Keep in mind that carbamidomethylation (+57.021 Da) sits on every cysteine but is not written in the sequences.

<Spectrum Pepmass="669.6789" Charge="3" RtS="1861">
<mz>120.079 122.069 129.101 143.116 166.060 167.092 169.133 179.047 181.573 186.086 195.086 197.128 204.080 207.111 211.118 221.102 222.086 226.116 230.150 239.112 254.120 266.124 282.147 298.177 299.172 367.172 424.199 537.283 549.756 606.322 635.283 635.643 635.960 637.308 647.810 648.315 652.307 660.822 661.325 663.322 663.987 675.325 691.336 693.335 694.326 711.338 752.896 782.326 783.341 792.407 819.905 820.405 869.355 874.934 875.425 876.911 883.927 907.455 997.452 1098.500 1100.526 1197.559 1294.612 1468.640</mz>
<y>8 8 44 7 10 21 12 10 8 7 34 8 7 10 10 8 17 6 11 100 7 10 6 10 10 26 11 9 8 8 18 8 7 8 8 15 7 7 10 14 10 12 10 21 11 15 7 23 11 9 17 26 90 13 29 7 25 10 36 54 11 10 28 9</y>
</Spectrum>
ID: QPEAEELEATVPQEKVIP
ID confidence: more likely than not, 80%
Identified fragments:
- b2+, 226.116
- b9+, 997.452
- b10+, 1098.500
- b11+, 1197.559
- b12+, 1294.612
Probably co-isolated: THQGLSSPVTKSFNRGEC/3 at m/z 668.99, with y1+ 179.047, b2+ 239.112, b3+ 367.172, b7+ 711.338, y6+ 782.326, y7+ 869.355, b9+ 907.455

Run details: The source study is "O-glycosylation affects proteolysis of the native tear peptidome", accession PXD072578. The sample was prepared from Homo sapiens. Tear proteins reduced (DTT) and alkylated (IAA), passed through 10 kDa filter; filtrate peptides desalted on Strata-X SPE; nanoLC on Ultimate3000 with Orbitrap Eclipse, HCD-product-dependent ETD/EThcD; Byonic search. Recorded for this sample: material: tear fluid; extract: endogenous peptides (10 kDa filtrate). Enzyme: none (no digestion step). Acquired on Orbitrap Eclipse with HCD.